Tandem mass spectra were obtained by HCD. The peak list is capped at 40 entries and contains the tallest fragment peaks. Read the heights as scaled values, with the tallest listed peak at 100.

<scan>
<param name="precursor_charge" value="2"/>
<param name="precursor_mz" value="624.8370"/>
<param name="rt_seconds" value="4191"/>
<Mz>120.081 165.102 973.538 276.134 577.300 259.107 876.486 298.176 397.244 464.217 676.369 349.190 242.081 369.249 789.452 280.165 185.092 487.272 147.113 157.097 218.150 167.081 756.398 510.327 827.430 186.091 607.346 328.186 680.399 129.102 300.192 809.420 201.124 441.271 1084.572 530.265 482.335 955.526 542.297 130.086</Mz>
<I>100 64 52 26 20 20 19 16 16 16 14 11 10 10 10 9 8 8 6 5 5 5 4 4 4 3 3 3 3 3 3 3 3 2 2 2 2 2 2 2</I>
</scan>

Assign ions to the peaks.
mz,ion
120.081,imm(F)
973.538,y9
276.134,b2
577.300,y5
259.107,b2-NH3
876.486,y8
298.176,internal PSL
397.244,internal PSLV
464.217,y4
676.369,y6
349.190,y3
789.452,y7
280.165,internal PSL-H2O
185.092,internal PS
487.272,y9++
147.113,y1
157.097,internal PS-CO
218.150,y2
167.081,internal PS-H2O
510.327,internal PSLVL
328.186,internal VLD
129.102,y1-H2O
300.192,internal SLV
201.124,y2-NH3
441.271,internal LVLD
1084.572,y10-NH3
955.526,y9-H2O
542.297,y10-H2O++
130.086,y1-NH3

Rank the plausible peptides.
FQPSLVLDMAK, probability 99%

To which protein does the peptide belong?
Retinol-binding protein 3 (RBP3, P10745), residues 23 to 33.